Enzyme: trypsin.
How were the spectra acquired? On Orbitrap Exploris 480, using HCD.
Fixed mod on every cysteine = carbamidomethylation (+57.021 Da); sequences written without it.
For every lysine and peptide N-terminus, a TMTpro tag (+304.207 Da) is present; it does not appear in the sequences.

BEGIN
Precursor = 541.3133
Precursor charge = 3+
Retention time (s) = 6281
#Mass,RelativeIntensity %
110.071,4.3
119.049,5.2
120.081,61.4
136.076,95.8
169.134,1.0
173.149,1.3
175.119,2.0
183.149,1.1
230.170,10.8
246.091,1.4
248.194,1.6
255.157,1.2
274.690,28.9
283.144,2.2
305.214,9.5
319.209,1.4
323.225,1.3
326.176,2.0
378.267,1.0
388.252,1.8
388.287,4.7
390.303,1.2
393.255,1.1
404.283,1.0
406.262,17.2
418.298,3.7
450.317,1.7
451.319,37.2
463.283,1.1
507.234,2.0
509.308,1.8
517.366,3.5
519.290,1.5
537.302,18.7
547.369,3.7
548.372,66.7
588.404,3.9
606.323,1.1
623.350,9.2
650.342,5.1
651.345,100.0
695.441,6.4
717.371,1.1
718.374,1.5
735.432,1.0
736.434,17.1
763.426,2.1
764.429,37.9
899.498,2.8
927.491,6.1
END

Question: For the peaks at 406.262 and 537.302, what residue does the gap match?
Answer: The match is methionine (M): gap 131.040, residue mass 131.040.

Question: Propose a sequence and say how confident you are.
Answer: TMNIYFPK (99%)

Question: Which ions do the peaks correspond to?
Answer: 451.319: y1, 548.372: y2, 274.690: y2++, 695.441: y3, 406.262: b1, 537.302: b2, 651.345: b3, 764.429: b4, 927.491: b5, 519.290: b2-H2O, 378.267: a1, 509.308: a2, 623.350: a3, 736.434: a4, 899.498: a5, 246.091: internal MN, 120.081: immonium F, 136.076: immonium Y, 305.214: cleaved tag

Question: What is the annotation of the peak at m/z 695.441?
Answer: The peak at m/z 695.441 comes from y3, that is, the last 3 residues (FPK), charge 1+.